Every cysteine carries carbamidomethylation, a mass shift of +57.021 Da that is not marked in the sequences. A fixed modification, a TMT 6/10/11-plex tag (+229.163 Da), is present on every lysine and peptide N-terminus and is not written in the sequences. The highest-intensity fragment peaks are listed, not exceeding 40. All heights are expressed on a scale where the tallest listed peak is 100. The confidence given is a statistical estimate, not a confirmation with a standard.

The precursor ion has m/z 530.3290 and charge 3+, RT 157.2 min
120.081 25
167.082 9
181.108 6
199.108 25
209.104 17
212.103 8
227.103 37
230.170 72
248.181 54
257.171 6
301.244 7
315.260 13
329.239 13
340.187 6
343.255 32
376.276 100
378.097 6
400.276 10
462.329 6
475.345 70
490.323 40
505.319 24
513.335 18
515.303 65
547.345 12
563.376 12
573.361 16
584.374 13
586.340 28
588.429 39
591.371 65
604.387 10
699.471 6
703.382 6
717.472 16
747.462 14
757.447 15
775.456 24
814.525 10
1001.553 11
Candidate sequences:
1. LFTPSPEIVK (0.99)
Formula: C70[13C]8H127N13[15N]2O19
Monoisotopic mass: 1587.9642 Da
Precursor error: +0.6 ppm
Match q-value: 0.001
From protein: Polyribonucleotide nucleotidyltransferase 1, mitochondrial (PNPT1, Q8TCS8)
Precursor neutral mass: 1587.965 Da
Residues the ladder does not order: P4-S5
Marked peaks:
120.081 25 imm(F)
167.082 9 unknown
181.108 6 unknown
199.108 25 TP internal
209.104 17 unknown
212.103 8 unknown
227.103 37 PE internal
230.170 72 whole tag
248.181 54 unknown
257.171 6 unknown
301.244 7 unknown
315.260 13 a1
329.239 13 unknown
340.187 6 PEI internal
343.255 32 b1
376.276 100 y1
378.097 6 unknown
400.276 10 unknown
462.329 6 a2
475.345 70 y2
490.323 40 b2
505.319 24 unknown
513.335 18 unknown
515.303 65 unknown
547.345 12 unknown
563.376 12 a3
573.361 16 b3-H2O
584.374 13 unknown
586.340 28 unknown
588.429 39 y3
591.371 65 b3
604.387 10 unknown
699.471 6 unknown
703.382 6 unknown
717.472 16 y4
747.462 14 a5
757.447 15 b5-H2O
775.456 24 b5
814.525 10 y5
1001.553 11 b7

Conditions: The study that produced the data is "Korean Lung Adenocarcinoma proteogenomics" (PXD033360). The sample was obtained from Homo sapiens. Conditions of this sample: material: lung tissue; clinical group: never-smoker lung adenocarcinoma without EGFR or ALK alteration; extract: tryptic peptides, high-pH reversed-phase fraction, global proteome; fraction: 20. Cleaved with trypsin. Precursors were fragmented using HCD; instrument: Q Exactive.